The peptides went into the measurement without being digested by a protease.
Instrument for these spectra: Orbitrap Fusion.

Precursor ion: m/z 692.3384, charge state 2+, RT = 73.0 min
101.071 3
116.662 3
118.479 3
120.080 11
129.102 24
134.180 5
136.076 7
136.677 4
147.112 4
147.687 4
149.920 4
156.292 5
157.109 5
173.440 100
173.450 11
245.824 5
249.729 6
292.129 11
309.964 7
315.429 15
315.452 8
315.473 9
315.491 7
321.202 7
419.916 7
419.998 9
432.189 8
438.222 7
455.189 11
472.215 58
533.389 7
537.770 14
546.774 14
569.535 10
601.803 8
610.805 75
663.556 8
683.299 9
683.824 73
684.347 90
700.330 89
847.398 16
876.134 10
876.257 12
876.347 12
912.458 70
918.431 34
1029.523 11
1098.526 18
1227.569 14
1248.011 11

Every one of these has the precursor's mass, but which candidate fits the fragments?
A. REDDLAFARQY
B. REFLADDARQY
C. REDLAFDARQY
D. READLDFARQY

D fits best.

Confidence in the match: secure, 99%
Peak assignments: 101.07 [immonium Q], 120.08 [immonium F], 136.08 [immonium Y], 292.13 [y2-H2O], 455.19 [b4-NH3], 472.22 [b4], 537.77 [b9²⁺], 601.80 [b10²⁺], 683.30 [b6-NH3], 683.82 [prec-NH3²⁺], 684.35 [y5], 700.33 [b6], 847.40 [b7], 912.46 [y7], 918.43 [b8], 1098.53 [y9], 1227.57 [y10]